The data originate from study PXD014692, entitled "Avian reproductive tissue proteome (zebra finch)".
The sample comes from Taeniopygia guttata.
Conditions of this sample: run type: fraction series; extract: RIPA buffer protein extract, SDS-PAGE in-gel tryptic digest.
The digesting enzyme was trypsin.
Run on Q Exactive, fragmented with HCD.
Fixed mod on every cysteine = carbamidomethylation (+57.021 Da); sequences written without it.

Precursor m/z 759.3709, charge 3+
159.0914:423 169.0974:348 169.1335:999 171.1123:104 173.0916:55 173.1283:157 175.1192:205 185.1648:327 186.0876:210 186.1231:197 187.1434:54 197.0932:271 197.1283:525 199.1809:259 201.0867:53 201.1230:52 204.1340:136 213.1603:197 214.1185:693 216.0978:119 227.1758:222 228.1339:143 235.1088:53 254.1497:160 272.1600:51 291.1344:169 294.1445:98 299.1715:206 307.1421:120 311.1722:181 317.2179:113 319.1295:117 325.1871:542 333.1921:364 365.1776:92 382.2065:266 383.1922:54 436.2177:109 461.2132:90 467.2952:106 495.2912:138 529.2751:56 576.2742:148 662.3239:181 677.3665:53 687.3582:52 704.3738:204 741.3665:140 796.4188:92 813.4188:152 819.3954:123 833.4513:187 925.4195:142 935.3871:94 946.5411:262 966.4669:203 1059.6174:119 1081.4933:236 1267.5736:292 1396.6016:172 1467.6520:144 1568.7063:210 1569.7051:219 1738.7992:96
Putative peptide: VNPVQGITAQ[+0.9840]WDFDKNEWK
Estimated confidence: 98%
Mods: deamidation on Q10 | Precursor error: -0.0 ppm | Bonds covered: 13 of 18 | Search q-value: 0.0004 | Order not fixed by the main ion series: V1-N2, V4-Q5, G6-I7, N16-E17, W18-K19
Peaks accounted for:
333.1921	y2
576.2742	y4
704.3738	y5
819.3954	y6
966.4669	y7
1081.4933	y8
1267.5736	y9
1396.6016	y10
1467.6520	y11
1568.7063	y12
1738.7992	y14
214.1185	b2
311.1722	b3
687.3582	y5-NH3
925.4195	y15-NH3²⁺
197.0932	b2-NH3
294.1445	b3-NH3
186.1231	a2
254.1497	internal GIT-H2O
272.1600	internal GIT
299.1715	internal QGI
325.1871	internal PVQ
382.2065	internal PVQG
495.2912	internal PVQGI
159.0914	immonium W
1569.7051	y12 iso1